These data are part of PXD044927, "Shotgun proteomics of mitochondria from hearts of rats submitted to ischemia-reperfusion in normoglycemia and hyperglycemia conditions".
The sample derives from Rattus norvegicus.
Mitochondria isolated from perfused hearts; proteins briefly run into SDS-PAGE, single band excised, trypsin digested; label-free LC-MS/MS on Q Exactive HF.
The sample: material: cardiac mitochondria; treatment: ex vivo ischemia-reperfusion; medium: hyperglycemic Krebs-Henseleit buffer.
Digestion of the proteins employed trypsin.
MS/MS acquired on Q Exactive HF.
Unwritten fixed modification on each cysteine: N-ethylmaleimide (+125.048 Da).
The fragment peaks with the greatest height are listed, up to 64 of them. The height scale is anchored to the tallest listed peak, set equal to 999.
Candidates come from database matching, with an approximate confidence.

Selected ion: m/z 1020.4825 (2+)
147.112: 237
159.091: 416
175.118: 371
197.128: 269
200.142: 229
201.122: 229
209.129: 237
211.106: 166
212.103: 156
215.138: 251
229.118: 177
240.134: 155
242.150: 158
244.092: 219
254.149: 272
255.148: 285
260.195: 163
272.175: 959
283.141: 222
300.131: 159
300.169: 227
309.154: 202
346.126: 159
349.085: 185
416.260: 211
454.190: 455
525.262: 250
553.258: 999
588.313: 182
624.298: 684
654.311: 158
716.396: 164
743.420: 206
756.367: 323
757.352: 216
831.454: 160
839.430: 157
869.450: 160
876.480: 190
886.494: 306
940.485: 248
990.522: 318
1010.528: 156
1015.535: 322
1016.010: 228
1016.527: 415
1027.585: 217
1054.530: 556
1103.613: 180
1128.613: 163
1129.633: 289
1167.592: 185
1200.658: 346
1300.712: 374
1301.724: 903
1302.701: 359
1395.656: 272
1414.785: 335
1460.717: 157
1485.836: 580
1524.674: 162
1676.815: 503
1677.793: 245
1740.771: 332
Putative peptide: WLSEECINAIM[+15.9949]SFVTR
Probability correct: 90%
Modified residues: oxidation on M11; Calculated mass: 2038.9492 Da; Share of listed intensity explained: 22%; Cleavages seen: 7 of 15; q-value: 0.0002; Measured neutral mass: 2038.950 Da
Peak annotations:
- 272.18: a2
- 1054.53: y9
- 159.09: imm W
- 175.12: y1
- 1740.77: y14
- 756.37: y6
- 1395.66: y11
- 940.49: y8
- 300.17: b2
- 1103.61: y10-CH4SO
- 869.45: y7
- 1460.72: y12-CH4SO